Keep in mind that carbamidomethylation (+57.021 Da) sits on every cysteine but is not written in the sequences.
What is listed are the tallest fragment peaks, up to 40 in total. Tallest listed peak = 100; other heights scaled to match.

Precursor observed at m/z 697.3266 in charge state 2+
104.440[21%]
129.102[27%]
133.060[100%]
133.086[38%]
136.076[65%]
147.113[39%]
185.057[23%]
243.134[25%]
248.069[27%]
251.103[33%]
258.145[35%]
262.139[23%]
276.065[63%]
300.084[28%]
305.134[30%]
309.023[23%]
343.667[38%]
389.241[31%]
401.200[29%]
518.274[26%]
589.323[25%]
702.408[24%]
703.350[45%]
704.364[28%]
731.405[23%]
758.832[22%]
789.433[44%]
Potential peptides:
1. DCDTLSLAEIEK (prob. 99%)
Modified residues: only the fixed ones
Elemental formula: C57H96N14O24S
Cleavages seen: 7 of 11
Species: Vibrio anguillarum
Observed mass: 1392.639 Da
Order not shown by the fragments: D1-C2, D3-L5, I10-E11
Fragment matches: y1 at 147.113; y3 at 389.241; y4 at 518.274; y5 at 589.323; y6 at 702.408; y7 at 789.433; b2 at 276.065; y1-H2O at 129.102; y2-H2O at 258.145; a2 at 248.069; internal-SLAE at 401.200

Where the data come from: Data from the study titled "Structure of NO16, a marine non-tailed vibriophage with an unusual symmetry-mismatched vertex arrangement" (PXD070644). The study covers Vibrio anguillarum and Elsinorevirus NO16. Sample details: strain: NO16; material: purified virions; extract: S-Trap trypsin digestion; genome: MH730557. Digestion protease: trypsin. Instrument = Orbitrap Exploris 240; fragmentation = HCD.